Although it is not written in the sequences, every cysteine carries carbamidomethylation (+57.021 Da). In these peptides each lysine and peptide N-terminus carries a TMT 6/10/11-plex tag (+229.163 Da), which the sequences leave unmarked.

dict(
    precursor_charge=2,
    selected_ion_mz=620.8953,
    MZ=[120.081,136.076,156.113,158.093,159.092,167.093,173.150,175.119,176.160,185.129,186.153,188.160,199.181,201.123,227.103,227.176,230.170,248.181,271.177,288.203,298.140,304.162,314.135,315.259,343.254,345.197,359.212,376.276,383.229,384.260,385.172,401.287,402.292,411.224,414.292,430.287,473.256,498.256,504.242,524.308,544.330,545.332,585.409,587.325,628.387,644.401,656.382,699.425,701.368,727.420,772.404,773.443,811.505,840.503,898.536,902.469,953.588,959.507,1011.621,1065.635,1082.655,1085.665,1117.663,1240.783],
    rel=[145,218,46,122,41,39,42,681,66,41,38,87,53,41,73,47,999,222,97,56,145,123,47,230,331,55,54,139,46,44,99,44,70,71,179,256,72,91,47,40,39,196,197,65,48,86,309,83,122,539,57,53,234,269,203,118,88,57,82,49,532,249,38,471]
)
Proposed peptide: LSPEAILLR
Chance of being right: 99%
Mods: only the fixed ones; Precursor mass error: +0.6 ppm; Neutral mass: 1239.776 Da
Identified fragments: 230.17: whole tag, 175.12: y1, 727.42: b5, 1240.78: precursor, 343.25: b1, 656.38: b4, 840.50: b6, 430.29: b2, 811.51: y7, 315.26: a1, 898.54: y8, 585.41: y5, 298.14: internal PEA, 158.09: y1-NH3, 385.17: internal SPEA, 271.18: y2-NH3, 953.59: b7, 699.43: a5, 411.22: internal PEAI, 402.29: a2, 288.20: y2, 628.39: a4, 314.14: internal SPE, 401.29: y3, 384.26: y3-NH3, 524.31: internal PEAIL

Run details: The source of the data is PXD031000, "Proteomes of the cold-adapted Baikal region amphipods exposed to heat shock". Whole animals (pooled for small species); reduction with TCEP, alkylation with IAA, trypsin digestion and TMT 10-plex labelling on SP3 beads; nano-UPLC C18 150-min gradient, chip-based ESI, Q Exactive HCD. Sample conditions: organism: Eulimnogammarus cyaneus; material: whole body; mixed conditions: heat shock (24.6 °C, 24 h), control 6 °C before and after exposition, pooled reference. Proteins were subjected to digestion with trypsin. What were the spectra measured on? Q Exactive. Fragment m/z values are singly charged equivalents where a charge could be assigned, and as recorded otherwise.